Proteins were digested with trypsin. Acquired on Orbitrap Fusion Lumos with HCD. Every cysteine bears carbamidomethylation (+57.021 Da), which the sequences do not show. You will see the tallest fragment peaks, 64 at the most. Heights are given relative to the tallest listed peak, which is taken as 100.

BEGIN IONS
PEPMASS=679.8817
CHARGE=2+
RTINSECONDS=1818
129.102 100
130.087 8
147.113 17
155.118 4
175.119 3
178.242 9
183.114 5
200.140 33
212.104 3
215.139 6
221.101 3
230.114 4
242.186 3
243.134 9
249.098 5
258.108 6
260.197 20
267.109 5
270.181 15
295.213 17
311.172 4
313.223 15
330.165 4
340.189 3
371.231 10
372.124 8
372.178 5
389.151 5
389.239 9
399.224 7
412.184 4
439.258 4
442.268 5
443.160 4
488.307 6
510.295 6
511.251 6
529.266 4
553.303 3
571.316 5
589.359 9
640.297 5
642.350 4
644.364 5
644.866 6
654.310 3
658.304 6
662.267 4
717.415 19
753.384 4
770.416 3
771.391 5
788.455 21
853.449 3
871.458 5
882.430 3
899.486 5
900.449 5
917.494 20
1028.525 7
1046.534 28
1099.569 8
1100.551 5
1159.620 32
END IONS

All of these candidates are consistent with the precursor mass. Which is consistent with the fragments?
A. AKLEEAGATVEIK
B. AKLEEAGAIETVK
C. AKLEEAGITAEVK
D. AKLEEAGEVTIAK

Choice A (AKLEEAGATVEIK). Matched fragment ions of the b and y series: 19 for A, 14 for B, 12 for C and 13 for D.

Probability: 0.99
Assignments: 129.102 (y1-H2O), 200.140 (b2), 1159.620 (y11), 1046.534 (y10), 788.455 (y8), 917.494 (y9), 260.197 (y2), 717.415 (y7), 147.113 (y1), 295.213 (b3-H2O), 313.223 (b3), 371.231 (y3-H2O), 589.359 (y5), 389.239 (y3), 243.134 (int. LE), 130.087 (y1-NH3), 1099.569 (b11), 1028.525 (y10-H2O), 644.866 (y12^2 isotope), 488.307 (y4), 215.139 (int. LE-CO), 258.108 (int. EAG), 183.114 (b2-NH3), 442.268 (b4), 899.486 (y9-H2O), 644.364 (y12^2), 372.178 (int. LEE), 871.458 (b9), 571.316 (b5), 330.165 (int. TVE), 642.350 (b6), 753.384 (b8-NH3), 230.114 (int. GAT), 553.303 (b5-H2O), 853.449 (b9-H2O), 212.104 (int. GAT-H2O), 770.416 (b8), 242.186 (y2-H2O)